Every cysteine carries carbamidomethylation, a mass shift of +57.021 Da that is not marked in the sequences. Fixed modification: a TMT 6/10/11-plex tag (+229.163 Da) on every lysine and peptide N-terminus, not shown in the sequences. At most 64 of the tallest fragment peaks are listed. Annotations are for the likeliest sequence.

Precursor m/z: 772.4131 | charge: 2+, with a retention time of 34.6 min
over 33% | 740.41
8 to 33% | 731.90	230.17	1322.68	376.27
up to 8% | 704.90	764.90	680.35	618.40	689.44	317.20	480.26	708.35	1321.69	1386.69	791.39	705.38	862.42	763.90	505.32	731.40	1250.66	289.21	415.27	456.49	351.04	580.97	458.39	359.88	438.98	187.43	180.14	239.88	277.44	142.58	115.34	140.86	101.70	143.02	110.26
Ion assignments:
| m/z | ion |
|---|---|
| 740.41 | precursor-CH4SO^2 |
| 230.17 | whole tag |
| 376.27 | y1 |
| 680.35 | a4 |
| 618.40 | y3 |
| 689.44 | y4 |
| 317.20 | b1 |
| 480.26 | b2 |
| 708.35 | b4 |
| 791.39 | b5-CH4SO |
| 862.42 | b6-CH4SO |
| 763.90 | precursor-NH3^2 |
| 505.32 | y2 |
| 289.21 | a1 |
Leading candidate: SYNNM[Oxidation]ALEK
Conf.: 99%
Mods: oxidation on M5
Elemental formula: C61[13C]8H112N14[15N]2O21S
Theoretical neutral mass: 1542.8118 Da
Mass error: -0.1 ppm
From protein: Solute carrier family 5 member 12 (SLC5A12, A0ABI7XJU8)
Measured neutral mass: 1542.812 Da
Order taken from the database: none

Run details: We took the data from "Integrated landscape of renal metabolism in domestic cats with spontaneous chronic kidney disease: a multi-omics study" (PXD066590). Derived from Felis catus. Conditions of this sample: material: kidney cortex. Enzyme: trypsin. For these measurements the instrument was Orbitrap Fusion Lumos.